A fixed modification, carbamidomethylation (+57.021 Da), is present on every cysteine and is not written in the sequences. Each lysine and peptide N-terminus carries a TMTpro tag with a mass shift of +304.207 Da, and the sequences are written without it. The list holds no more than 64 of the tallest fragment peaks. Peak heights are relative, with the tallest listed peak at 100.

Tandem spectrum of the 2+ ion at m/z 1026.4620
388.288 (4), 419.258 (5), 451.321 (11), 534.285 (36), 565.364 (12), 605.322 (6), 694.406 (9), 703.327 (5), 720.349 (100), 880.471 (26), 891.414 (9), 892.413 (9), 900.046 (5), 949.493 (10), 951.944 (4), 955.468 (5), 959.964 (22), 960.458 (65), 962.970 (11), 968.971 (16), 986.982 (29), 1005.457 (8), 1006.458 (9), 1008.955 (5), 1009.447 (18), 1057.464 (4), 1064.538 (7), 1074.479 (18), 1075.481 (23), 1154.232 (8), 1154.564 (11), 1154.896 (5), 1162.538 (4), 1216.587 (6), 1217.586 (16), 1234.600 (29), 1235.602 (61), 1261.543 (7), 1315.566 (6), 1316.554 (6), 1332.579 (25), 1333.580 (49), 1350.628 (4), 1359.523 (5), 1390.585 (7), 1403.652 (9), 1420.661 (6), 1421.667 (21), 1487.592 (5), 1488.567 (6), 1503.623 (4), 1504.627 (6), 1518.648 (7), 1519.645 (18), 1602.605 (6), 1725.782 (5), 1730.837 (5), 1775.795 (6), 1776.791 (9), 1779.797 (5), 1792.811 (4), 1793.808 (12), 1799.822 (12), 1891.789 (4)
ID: NDADGNNS(+79.97)GEENK (prob. 99%)
Modifications: phosphorylation on S8 | Mass error: +0.2 ppm | Share of listed intensity explained: 42% | Bond coverage: 10 of 12 | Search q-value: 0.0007 | Source protein: histone acetyltransferase (PF3D7_0416400, C0H4A7) | Measured neutral mass: 2050.909 Da
Assignments: 419.258 is b1, 451.321 is y1, 534.285 is b2, 565.364 is y2, 605.322 is b3, 694.406 is y3, 703.327 is b4-NH3, 720.349 is b4, 880.471 is y5, 891.414 is b6, 892.413 is b6 M+1, 949.493 is y6-H3PO4, 1005.457 is b7, 1006.458 is b7 M+1, 1074.479 is b8-H3PO4, 1075.481 is b8-H3PO4 M+1, 1234.600 is y9-H3PO4, 1332.579 is y9, 1420.661 is y11-H3PO4, 1503.623 is b12-H3PO4, 1504.627 is b12-H3PO4 M+1, 1518.648 is y11

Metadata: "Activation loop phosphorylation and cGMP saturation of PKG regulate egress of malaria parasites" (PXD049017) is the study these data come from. Sample organism: Plasmodium falciparum 3D7. The sample: strain: 3D7; material: schizonts; treatment: compound 2 for 2 h then washout for 15 min; extract: phosphopeptides (SMOAC TiO2 and Fe-NTA), high pH reversed-phase fraction; tmt mix: PKG-GFP control, pkg T695A and pkg T695E lines (rapamycin treated), 3 biological x 2 technical replicates; fraction: 4. Digestion: trypsin. Instrument used: Orbitrap Eclipse. Fragmentation used: CID.